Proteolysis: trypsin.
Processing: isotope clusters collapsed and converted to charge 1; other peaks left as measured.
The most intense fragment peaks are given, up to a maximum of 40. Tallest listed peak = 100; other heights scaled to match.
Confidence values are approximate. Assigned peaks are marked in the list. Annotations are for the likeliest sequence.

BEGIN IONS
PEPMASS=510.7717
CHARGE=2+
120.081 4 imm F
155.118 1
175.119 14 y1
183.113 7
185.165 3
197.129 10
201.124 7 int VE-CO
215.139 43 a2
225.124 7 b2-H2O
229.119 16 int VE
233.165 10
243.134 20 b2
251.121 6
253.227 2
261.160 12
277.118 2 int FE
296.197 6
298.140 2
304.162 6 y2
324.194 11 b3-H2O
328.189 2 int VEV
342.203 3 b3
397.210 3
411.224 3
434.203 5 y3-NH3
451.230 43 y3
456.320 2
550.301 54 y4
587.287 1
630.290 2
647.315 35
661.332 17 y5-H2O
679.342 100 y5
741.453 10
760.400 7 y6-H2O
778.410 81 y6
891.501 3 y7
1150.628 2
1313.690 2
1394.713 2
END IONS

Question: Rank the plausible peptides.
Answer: ELVEVFER
Match confidence: confident, 99%
Lower-ranked matches: n/a

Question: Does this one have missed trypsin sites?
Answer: There are none.